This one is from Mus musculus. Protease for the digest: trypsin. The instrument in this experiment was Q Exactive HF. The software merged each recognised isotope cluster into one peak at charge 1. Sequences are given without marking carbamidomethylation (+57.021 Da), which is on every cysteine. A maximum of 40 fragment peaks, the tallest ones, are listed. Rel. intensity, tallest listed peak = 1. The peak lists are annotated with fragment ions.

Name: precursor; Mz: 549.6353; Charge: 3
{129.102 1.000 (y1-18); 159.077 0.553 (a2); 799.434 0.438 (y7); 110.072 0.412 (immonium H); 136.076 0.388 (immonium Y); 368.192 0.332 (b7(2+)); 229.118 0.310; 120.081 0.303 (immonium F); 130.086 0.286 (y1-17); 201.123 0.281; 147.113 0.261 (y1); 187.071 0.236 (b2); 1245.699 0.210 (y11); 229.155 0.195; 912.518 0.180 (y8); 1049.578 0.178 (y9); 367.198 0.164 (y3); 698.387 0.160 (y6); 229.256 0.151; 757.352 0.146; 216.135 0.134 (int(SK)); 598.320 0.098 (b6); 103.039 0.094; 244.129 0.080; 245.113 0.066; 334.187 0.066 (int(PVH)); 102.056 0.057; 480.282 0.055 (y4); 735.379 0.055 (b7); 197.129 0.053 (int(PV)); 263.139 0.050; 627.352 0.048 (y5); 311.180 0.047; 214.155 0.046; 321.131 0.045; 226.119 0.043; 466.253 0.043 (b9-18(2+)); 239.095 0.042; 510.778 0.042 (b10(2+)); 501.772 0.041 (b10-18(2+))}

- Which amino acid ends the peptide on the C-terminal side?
  Lysine, written K.

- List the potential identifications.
  DASKPVHLTAFLGYK
Estimated probability: 99%

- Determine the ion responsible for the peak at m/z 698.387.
  It is y6 at m/z 698.387: the last 6 residues (AFLGYK), charge 1+.

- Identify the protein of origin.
  Large ribosomal subunit protein uL3 (Rpl3, P27659), residues 36 to 50.

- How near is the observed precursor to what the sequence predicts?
  Using the theoretical m/z of 549.6349, one obtains an error of +0.8 ppm.